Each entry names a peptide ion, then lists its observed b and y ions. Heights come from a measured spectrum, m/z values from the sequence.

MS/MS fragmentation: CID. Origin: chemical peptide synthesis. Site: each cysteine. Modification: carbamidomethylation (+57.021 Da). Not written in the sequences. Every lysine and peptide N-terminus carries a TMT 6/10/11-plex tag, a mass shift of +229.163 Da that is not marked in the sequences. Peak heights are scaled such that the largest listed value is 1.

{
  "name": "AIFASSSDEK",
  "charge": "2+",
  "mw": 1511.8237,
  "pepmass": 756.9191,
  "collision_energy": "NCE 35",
  "peaks": {"301.207": [0.35, "b1"], "376.276": [0.24, "y1"], "414.291": [0.44, "b2"], "505.318": [1.00, "y2"], "561.360": [0.46, "b3"], "620.345": [0.09, "y3"], "632.397": [0.38, "b4"], "707.377": [0.16, "y4"], "719.429": [0.20, "b5"], "794.409": [0.22, "y5"], "806.461": [0.08, "b6"], "881.441": [0.46, "y6"], "893.493": [0.04, "b7"], "952.478": [0.42, "y7"], "1008.520": [0.90, "b8"], "1099.547": [0.61, "y8"], "1137.562": [0.17, "b9"], "1212.631": [0.30, "y9"]}
}

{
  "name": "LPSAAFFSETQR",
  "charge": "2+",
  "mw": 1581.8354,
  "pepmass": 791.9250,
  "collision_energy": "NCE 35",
  "peaks": {"343.254": [0.43, "b1"], "404.225": [0.07, "y3"], "527.339": [0.03, "b3"], "533.268": [0.01, "y4"], "598.376": [0.05, "b4"], "620.801": [0.05, "y11 2+"], "669.413": [0.08, "b5"], "767.368": [0.06, "y6"], "816.482": [0.07, "b6"], "914.437": [0.07, "y7"], "963.550": [0.05, "b7"], "985.474": [0.06, "y8"], "1050.582": [0.02, "b8"], "1056.511": [0.03, "y9"], "1143.543": [0.03, "y10"], "1179.625": [0.08, "b9"], "1240.596": [1.00, "y11"], "1280.672": [0.02, "b10"], "1408.731": [0.03, "b11"]}
}

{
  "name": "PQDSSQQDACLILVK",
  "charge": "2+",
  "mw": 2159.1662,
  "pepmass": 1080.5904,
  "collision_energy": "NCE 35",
  "peaks": {"376.276": [0.47, "y1"], "455.282": [0.14, "b2"], "475.344": [0.31, "y2"], "523.336": [0.03, "y7 2+"], "570.308": [1.00, "b3"], "588.428": [0.55, "y3"], "657.341": [0.16, "b4"], "701.512": [0.20, "y4"], "708.908": [0.01, "y10 2+"], "744.373": [0.13, "b5"], "814.596": [0.11, "y5"], "853.453": [0.01, "y13 2+"], "872.431": [0.25, "b6"], "974.627": [0.13, "y6"], "1000.490": [0.20, "b7"], "1045.664": [0.65, "y7"], "1115.517": [0.87, "b8"], "1160.691": [0.13, "y8"], "1186.554": [0.20, "b9"], "1288.750": [0.09, "y9"], "1346.584": [0.14, "b10"], "1416.808": [0.04, "y10"], "1459.668": [0.25, "b11"], "1503.840": [0.05, "y11"], "1572.753": [0.38, "b12"], "1590.872": [0.43, "y12"], "1685.837": [0.18, "b13"], "1705.899": [0.05, "y13"], "1784.905": [0.19, "b14"]}
}

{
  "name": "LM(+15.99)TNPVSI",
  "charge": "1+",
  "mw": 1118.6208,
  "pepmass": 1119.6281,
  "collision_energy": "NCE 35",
  "peaks": {"343.254": [0.04, "b1"], "415.255": [0.03, "y4"], "490.290": [0.07, "b2"], "529.298": [0.01, "y5"], "591.337": [0.09, "b3"], "705.380": [0.92, "b4"], "777.381": [0.05, "y7"], "802.433": [0.12, "b5"], "901.501": [1.00, "b6"], "988.534": [0.78, "b7"]}
}

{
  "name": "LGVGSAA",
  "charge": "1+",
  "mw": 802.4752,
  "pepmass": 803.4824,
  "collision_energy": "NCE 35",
  "peaks": {"343.254": [0.40, "b1"], "400.276": [0.59, "b2"], "461.235": [0.02, "y6"], "499.344": [0.77, "b3"], "556.366": [0.51, "b4"], "643.398": [1.00, "b5"], "714.435": [0.94, "b6"]}
}

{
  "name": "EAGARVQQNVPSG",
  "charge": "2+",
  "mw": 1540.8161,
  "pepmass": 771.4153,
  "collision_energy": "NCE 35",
  "peaks": {"260.124": [0.07, "y3"], "359.213": [0.05, "b1"], "430.250": [0.02, "b2"], "487.271": [0.01, "b3"], "535.301": [0.04, "b8 2+"], "558.308": [0.02, "b4"], "592.313": [0.84, "y12 2+"], "641.857": [1.00, "b10 2+"], "690.383": [0.09, "b11 2+"], "714.410": [0.03, "b5"], "733.899": [0.12, "b12 2+"], "813.478": [0.02, "b6"], "941.537": [0.05, "b7"], "984.522": [0.01, "y9"], "1069.595": [0.03, "b8"], "1112.581": [0.05, "y11"], "1183.638": [0.15, "b9"], "1282.707": [0.33, "b10"]}
}

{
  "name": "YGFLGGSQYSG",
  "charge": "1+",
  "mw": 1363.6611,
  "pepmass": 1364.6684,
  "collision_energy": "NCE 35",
  "peaks": {"393.234": [0.10, "b1"], "450.255": [0.27, "b2"], "454.193": [0.02, "y4"], "597.323": [1.00, "b3"], "598.247": [0.81, "y6"], "655.268": [0.03, "y7"], "710.407": [0.87, "b4"], "767.429": [0.52, "b5"], "768.352": [0.65, "y8"], "824.450": [0.35, "b6"], "911.482": [0.56, "b7"], "915.421": [0.03, "y9"], "972.442": [0.05, "y10"], "1039.541": [0.76, "b8"], "1202.604": [0.28, "b9"], "1289.636": [0.08, "b10"]}
}

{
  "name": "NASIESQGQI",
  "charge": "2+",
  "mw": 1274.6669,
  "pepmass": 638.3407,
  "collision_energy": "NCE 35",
  "peaks": {"260.160": [0.04, "y2"], "317.182": [0.14, "y3"], "344.213": [0.05, "b1"], "415.250": [0.09, "b2"], "445.241": [0.11, "y4"], "502.282": [0.13, "b3"], "532.273": [0.38, "y5"], "615.366": [0.68, "b4"], "661.315": [0.22, "y6"], "744.409": [1.00, "b5"], "774.399": [0.05, "y7"], "831.441": [0.30, "b6"], "861.431": [0.04, "y8"], "932.468": [0.02, "y9"], "959.500": [0.52, "b7"], "1016.521": [0.14, "b8"], "1144.580": [0.02, "b9"]}
}

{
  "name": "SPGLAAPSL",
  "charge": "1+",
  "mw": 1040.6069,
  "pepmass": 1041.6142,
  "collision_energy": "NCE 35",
  "peaks": {"316.187": [0.01, "y3"], "317.202": [0.04, "b1"], "387.224": [0.01, "y4"], "471.276": [0.04, "b3"], "584.361": [0.18, "b4"], "655.398": [0.48, "b5"], "725.419": [0.30, "y8"], "726.435": [1.00, "b6"], "823.488": [0.02, "b7"], "910.520": [0.10, "b8"]}
}